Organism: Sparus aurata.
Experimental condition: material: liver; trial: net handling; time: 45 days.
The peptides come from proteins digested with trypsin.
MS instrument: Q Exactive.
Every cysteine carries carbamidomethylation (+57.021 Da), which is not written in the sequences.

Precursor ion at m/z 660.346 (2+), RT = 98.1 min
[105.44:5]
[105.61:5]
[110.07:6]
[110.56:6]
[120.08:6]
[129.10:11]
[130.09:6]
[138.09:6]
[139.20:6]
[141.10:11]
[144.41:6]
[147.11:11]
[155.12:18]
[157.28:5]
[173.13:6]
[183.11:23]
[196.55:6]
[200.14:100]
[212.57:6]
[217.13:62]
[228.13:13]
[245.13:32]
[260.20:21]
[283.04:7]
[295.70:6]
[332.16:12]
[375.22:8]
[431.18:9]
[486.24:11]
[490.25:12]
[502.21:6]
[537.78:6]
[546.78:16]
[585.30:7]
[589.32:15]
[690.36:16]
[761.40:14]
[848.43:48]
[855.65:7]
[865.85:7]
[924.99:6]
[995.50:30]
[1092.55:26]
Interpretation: NLPFSATVDDLK - 0.99
Formula: C59H94N14O20 | Monoisotopic mass: 1318.6769 Da | Intensity explained: 74% | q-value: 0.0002 | Species: Sparus aurata | Neutral mass: 1318.677 Da | Order taken from the database: N1-L2
Identified fragments: imm. F (120.08); y1-H2O (129.10); y1-NH3 (130.09); y1 (147.11); a2 (200.14); internal PF-CO (217.13); b2 (228.13); internal PF (245.13); y2 (260.20); internal PFS (332.16); y3 (375.22); internal TVDD (431.18); y4 (490.25); y10-H2O++ (537.78); y10++ (546.78); y5 (589.32); y6 (690.36); y7 (761.40); y8 (848.43); y9 (995.50); y10 (1092.55)